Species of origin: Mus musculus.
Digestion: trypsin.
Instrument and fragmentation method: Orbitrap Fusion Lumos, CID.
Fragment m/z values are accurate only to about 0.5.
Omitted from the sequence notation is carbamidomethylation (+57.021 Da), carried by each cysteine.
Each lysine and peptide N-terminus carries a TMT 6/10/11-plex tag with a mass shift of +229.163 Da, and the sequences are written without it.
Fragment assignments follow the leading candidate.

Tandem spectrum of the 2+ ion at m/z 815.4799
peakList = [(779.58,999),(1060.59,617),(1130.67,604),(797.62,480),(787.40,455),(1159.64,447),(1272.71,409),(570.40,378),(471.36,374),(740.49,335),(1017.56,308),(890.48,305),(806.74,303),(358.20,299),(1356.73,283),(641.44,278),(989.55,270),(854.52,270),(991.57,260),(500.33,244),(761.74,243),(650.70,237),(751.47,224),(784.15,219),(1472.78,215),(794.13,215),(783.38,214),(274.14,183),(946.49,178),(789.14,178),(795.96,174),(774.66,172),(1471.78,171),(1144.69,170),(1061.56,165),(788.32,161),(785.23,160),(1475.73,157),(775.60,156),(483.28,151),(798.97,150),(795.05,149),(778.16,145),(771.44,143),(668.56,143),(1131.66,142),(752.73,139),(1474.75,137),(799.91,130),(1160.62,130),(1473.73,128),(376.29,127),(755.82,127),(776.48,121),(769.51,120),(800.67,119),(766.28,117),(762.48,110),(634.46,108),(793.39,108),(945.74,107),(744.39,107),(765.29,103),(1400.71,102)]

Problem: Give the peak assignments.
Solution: [(274.14, "y(2) +VR"), (500.33, "y(4) +PE"), (776.48, "y(6) +YI"), (890.48, "y(7) +N"), (989.55, "y(8) +V"), (1060.59, "y(9) +A"), (1159.64, "y(10) +V"), (1272.71, "y(11) +L"), (358.20, "b(1) +Q"), (471.36, "b(2) +L"), (570.40, "b(3) +V"), (641.44, "b(4) +A"), (740.49, "b(5) +V"), (854.52, "b(6) +N"), (1017.56, "b(7) +Y"), (1130.67, "b(8) +I"), (1356.73, "b(10) +PE"), (483.28, "y(4)-NH3"), (806.74, "precursor-H2O++"), (1061.56, "y(9) isotope"), (1131.66, "b(8) isotope"), (1160.62, "y(10) isotope")]

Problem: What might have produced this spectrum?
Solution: QLVAVNYIPEVR (0.99)

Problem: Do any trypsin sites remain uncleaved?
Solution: No.

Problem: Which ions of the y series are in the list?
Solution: y2, y4, y6, y7, y8, y9, y10 and y11.